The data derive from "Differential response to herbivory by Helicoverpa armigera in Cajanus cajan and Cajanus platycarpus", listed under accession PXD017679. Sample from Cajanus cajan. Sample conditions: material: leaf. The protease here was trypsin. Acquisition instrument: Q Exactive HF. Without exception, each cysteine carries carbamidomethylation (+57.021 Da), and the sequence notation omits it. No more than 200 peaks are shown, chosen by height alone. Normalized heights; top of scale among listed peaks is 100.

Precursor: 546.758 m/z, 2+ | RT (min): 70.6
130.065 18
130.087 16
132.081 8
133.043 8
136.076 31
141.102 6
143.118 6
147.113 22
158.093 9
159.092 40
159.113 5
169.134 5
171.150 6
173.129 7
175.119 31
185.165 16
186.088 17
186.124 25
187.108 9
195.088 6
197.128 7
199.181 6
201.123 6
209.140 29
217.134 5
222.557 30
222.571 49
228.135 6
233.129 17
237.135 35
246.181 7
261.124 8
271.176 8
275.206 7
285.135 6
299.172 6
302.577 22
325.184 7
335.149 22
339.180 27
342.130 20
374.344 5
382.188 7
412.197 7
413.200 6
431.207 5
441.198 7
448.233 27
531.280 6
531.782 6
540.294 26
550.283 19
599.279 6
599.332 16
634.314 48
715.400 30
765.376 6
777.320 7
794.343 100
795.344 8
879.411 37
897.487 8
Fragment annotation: imm. C(cam) (133.043), a3 (158.093), imm. W (159.092), y1 (175.119), b3 (186.088), int. GGL (228.135), a4 (271.176), b4 (299.172), y2 (335.149), y3-NH3 (431.207), b5-H2O (441.198), y3 (448.233), y4 (634.314), y5-NH3 (777.320), y5 (794.343), y5 13C (795.344)
Sequence: AGGLCWLCR
Est. probability: 0.99
Lower-ranked matches: nothing close
PTMs: only the fixed ones; Elemental formula: C46H73N15O12S2; Cleavages seen: 6 of 8; Order not shown by the fragments: A1-G3